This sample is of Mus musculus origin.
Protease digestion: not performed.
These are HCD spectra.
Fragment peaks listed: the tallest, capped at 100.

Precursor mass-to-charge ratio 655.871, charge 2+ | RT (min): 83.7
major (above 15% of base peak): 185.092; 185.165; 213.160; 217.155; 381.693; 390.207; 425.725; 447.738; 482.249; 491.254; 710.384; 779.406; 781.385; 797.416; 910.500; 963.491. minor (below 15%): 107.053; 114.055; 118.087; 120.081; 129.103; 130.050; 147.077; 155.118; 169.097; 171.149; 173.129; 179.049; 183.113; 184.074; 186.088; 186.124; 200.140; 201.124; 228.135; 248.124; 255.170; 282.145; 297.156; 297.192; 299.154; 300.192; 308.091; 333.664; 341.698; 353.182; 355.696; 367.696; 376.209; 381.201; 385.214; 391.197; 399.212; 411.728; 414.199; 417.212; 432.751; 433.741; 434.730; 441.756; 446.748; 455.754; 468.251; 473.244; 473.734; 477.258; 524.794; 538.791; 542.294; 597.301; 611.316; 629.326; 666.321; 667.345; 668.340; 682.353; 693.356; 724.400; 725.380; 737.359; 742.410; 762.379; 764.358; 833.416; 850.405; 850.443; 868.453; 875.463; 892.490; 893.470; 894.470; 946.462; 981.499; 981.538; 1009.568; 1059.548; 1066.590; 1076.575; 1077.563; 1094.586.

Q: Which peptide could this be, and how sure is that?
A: [+42.0106]-AAPAKGENLSLVV [confident, 99%]

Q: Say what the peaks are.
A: [(217.155, "y2"), (963.491, "b10-H2O"), (482.249, "b10-H2O++"), (781.385, "b8"), (185.092, "b2"), (491.254, "b10++"), (185.165, "int LV-CO"), (213.160, "int LV"), (447.738, "b9++"), (201.124, "int LS"), (297.192, "int PAK"), (282.145, "b3"), (1094.586, "b11"), (981.499, "b10"), (894.470, "b9"), (1076.575, "b11-H2O"), (391.197, "b8++"), (173.129, "int LS-CO"), (667.345, "b7"), (118.087, "y1"), (597.301, "int PAKGEN"), (300.192, "int SLV"), (183.113, "int LS-H2O"), (353.182, "b4"), (538.791, "b11-H2O++"), (1077.563, "b11-NH3"), (169.097, "int AP"), (114.055, "b1"), (1066.590, "a11"), (200.140, "int AK"), (414.199, "int GENL"), (228.135, "int NL"), (186.124, "int KG"), (764.358, "b8-NH3")]

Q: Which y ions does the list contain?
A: y1 and y2.

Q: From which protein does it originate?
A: Sorbitol dehydrogenase (Sord, Q64442), residues 2 to 14; the same sequence is also encoded elsewhere (other genes: 1).